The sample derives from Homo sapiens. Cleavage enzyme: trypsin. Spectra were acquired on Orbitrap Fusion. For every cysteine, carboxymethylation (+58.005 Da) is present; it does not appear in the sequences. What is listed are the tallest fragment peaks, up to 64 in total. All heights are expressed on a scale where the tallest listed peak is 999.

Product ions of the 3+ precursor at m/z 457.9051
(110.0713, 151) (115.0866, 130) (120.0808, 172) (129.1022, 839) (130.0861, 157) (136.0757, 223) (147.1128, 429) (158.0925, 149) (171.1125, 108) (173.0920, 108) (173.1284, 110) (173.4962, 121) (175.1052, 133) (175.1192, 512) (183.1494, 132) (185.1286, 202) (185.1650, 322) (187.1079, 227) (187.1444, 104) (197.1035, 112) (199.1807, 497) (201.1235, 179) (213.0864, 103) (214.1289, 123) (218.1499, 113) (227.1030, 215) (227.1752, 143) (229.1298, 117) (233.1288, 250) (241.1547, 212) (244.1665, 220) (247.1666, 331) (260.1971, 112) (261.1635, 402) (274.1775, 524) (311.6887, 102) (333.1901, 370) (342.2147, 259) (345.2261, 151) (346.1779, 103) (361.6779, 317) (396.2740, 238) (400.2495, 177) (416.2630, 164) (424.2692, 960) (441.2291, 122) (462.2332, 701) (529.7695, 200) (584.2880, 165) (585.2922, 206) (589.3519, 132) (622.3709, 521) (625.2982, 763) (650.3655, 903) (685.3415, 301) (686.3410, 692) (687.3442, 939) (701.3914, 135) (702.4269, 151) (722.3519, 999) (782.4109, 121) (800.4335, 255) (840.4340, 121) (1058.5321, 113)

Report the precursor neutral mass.
1370.693 Da, calculated as (m/z − 1.00728) × 3.

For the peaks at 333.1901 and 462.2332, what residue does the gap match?
Spacing 129.0431 -> glutamate (E), residue mass 129.0426.

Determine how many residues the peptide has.
The peptide is 12 residues long.

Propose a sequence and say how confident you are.
GRPLPEPYEASR, 99%

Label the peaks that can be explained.
Y immonium 136.0757 | y1-NH3 158.0925 | y1 175.1192 | b2-NH3 197.1035 | b2 214.1289 | b5 2+ 261.1635 | y3 333.1901 | y6 2+ 361.6779 | a4 396.2740 | b4 424.2692 | y4 462.2332 | a6 622.3709 | y5 625.2982 | b6 650.3655 | y6 722.3519

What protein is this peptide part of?
Lethal(2) giant larvae protein homolog 1 (LLGL1, Q15334), residues 800 to 811.

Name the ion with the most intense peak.
The m/z 722.3519 peak is y6, meaning the last 6 residues (PYEASR), charge 1+.

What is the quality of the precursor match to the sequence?
The computed m/z is 457.9054; the error is therefore -0.6 ppm.

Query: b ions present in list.
b2, b4, b5 and b6.